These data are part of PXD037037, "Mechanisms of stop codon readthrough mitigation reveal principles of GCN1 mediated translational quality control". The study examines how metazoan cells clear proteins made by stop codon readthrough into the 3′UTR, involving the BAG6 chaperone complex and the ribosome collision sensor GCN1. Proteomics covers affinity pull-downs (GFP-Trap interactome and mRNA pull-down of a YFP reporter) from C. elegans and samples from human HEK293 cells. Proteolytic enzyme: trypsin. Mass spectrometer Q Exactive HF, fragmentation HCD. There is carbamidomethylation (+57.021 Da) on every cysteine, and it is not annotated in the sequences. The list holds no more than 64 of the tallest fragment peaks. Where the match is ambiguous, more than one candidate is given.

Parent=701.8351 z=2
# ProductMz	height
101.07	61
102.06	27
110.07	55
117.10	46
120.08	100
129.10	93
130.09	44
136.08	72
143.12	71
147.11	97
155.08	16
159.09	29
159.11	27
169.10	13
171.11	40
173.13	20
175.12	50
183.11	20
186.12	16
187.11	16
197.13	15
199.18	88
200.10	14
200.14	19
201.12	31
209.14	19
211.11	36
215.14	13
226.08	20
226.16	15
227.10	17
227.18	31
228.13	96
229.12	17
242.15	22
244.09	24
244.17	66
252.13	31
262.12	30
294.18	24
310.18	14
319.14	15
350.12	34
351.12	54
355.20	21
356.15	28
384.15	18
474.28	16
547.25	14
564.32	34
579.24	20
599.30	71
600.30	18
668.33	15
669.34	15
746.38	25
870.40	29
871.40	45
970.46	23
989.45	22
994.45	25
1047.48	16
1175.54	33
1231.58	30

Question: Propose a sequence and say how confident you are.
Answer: VQWNEFPEEPK (0.99)

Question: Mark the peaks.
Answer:
- immonium F, 120.08
- y1, 147.11
- b2, 228.13
- y1-H2O, 129.10
- y5, 599.30
- y2, 244.17
- immonium Q, 101.07
- y1-NH3, 130.09
- b2-NH3, 211.11
- y9, 1175.54
- immonium W, 159.09
- internal PEE, 356.15
- immonium E, 102.06
- y6, 746.38
- y8, 989.45
- y3-H2O, 355.20
- a2, 200.14
- y2-H2O, 226.16